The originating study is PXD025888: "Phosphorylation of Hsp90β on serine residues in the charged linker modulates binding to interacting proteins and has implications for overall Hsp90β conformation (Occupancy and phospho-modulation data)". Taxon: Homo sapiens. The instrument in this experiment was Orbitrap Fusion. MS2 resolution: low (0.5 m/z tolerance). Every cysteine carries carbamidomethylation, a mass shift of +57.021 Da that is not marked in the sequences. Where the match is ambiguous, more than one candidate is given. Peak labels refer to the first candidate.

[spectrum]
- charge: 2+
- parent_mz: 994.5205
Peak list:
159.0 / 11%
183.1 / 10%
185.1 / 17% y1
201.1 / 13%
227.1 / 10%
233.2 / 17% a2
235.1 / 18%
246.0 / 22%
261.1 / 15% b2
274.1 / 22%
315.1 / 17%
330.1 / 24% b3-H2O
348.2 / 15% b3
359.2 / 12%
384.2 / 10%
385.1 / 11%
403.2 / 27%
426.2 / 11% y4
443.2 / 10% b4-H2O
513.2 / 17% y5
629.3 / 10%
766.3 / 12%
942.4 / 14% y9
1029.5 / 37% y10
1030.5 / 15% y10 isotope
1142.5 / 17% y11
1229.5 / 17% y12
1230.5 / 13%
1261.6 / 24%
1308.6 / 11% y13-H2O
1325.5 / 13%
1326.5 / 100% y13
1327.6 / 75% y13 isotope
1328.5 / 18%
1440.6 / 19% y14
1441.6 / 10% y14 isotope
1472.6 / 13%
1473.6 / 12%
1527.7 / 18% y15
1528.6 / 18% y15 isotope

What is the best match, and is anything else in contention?
LFSLSNPSLSTTNLSGPSR(+10)
Match probability: 99%

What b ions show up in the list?
b2 and b3.

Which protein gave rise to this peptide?
CREB-regulated transcription coactivator 3 (CRTC3, Q6UUV7), residues 366 to 384.

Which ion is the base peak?
m/z 1326.5: y13, the last 13 residues (PSLSTTNLSGPSR), charge 1+.

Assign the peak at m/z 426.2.
The peak at m/z 426.2 is assigned to y4, which represents the last 4 residues (GPSR), charge 1+.